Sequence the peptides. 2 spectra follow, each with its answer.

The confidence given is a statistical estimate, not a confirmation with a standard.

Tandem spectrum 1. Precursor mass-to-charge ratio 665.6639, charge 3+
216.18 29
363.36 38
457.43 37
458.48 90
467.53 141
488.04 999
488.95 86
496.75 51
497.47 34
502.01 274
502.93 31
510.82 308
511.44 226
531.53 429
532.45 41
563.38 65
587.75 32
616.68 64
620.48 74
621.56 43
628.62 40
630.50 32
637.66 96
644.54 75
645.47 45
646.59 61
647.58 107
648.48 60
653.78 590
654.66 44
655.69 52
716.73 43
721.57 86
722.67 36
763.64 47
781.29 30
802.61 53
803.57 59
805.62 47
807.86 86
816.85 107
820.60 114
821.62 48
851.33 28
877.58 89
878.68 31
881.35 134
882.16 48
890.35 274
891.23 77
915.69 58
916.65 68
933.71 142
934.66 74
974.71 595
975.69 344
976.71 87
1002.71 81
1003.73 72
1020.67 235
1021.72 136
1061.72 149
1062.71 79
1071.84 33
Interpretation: NTFAEVTGLSPGVTYYFK via the M+1 peak
P(correct): 0.90
What each peak is:
488.04	y8(2+)
974.71	y8
531.53	y9(2+)
975.69	y8+i
510.82	b10(2+)
890.35	y16(2+)
502.01	b10-H2O(2+)
1020.67	b10
1061.72	y9
933.71	b9
467.53	b9(2+)
1021.72	b10+i
881.35	y16-H2O(2+)
820.60	y6 or b8
816.85	y15(2+)
637.66	b13(2+)
458.48	b9-H2O(2+)
877.58	y7
721.57	y5
1002.71	b10-H2O
1062.71	y9+i
644.54	b6-H2O
620.48	y4
934.66	b9+i
563.38	b5
616.68	y11(2+)
763.64	b7
716.73	y13(2+)
363.36	b3
457.43	y3
722.67	y5+i
878.68	y7+i
781.29	y14(2+)
216.18	b2

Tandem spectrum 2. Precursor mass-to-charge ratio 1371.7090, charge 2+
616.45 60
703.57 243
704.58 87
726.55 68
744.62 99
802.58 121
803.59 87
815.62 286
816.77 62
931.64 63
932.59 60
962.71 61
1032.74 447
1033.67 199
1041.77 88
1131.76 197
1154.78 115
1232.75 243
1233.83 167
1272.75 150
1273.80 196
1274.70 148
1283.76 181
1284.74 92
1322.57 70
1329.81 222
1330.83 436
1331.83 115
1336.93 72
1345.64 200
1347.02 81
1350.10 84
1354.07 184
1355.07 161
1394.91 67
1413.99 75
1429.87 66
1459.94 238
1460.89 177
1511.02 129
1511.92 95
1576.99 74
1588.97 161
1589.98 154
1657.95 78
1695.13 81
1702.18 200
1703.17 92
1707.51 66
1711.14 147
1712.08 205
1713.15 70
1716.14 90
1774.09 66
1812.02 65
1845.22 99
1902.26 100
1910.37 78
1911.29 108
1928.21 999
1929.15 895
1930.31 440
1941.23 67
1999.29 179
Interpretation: VKASTEQAPELENLTVTEVGWDGLR
P(correct): 0.90
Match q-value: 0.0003
What each peak is:
1928.21	y17
1929.15	y17+i
1032.74	y9
815.62	b8
703.57	y6
1232.75	y11
1459.94	y13
1345.64	y12
1702.18	y15
1033.67	y9+i
1131.76	y10
1283.76	b12
1999.29	y18
1460.89	y13+i
1233.83	y11+i
1588.97	y14
1589.98	y14+i
1711.14	b16
1511.02	b14
802.58	y7
1154.78	b11
744.62	b7
1511.92	b14+i
1284.74	b12+i
1703.17	y15+i
1041.77	b10
704.58	y6+i
1322.57	y24(2+)
726.55	b7-H2O
1941.23	b18
1812.02	b17
931.64	y8
816.77	b8+i
616.45	b6

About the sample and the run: The sample analysed here came from Homo sapiens. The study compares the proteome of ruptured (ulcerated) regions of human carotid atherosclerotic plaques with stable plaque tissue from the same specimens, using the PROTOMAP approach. Recorded for this sample: material: carotid atherosclerotic plaque tissue; clinical group: carotid atherosclerosis; method: SDS-PAGE in-gel tryptic digest, label-free LC-MS/MS; fraction: gel band 1. Digestion enzyme: trypsin. MS2 fragmentation method: CID. Expect fragment mass errors of up to 0.5 m/z.